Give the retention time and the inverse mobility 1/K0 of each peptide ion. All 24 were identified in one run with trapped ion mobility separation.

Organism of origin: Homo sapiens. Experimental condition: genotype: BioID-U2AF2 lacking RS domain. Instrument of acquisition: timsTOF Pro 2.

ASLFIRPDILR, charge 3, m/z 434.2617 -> 1/K0 0.799, RT 72.1 min
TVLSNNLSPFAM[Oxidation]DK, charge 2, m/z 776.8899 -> 1/K0 1.072, RT 65.9 min
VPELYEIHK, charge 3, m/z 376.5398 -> 1/K0 0.734, RT 48.9 min
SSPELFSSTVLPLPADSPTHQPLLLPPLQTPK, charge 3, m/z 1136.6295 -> 1/K0 1.121, RT 100.1 min
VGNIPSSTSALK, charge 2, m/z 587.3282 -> 1/K0 0.924, RT 45.3 min
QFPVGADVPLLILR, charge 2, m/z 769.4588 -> 1/K0 1.034, RT 98.6 min
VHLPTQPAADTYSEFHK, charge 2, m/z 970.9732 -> 1/K0 1.176, RT 54.1 min
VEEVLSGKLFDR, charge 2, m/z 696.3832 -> 1/K0 1.001, RT 67.0 min
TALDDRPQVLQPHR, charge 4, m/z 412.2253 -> 1/K0 0.777, RT 42.5 min
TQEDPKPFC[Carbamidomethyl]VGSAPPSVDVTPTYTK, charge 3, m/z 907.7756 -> 1/K0 1.028, RT 66.9 min
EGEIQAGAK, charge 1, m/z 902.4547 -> 1/K0 1.230, RT 62.4 min
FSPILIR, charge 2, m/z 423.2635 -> 1/K0 0.812, RT 63.8 min
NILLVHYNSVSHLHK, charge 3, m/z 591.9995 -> 1/K0 0.898, RT 48.8 min
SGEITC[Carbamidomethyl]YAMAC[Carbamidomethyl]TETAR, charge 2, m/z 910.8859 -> 1/K0 1.117, RT 57.2 min
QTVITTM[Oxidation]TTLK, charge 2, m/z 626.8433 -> 1/K0 0.944, RT 57.5 min
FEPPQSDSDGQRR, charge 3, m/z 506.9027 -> 1/K0 0.807, RT 29.1 min
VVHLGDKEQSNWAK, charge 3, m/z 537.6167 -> 1/K0 0.872, RT 35.1 min
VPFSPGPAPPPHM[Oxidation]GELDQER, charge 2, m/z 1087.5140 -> 1/K0 1.199, RT 54.4 min
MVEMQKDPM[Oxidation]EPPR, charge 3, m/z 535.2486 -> 1/K0 0.864, RT 36.3 min
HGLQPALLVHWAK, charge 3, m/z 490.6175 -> 1/K0 0.865, RT 61.5 min
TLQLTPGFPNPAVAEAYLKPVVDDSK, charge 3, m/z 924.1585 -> 1/K0 1.049, RT 95.2 min
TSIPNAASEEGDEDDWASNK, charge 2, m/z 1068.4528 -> 1/K0 1.188, RT 56.3 min
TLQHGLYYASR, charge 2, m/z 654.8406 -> 1/K0 1.011, RT 37.8 min
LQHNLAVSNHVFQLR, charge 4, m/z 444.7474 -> 1/K0 0.832, RT 56.1 min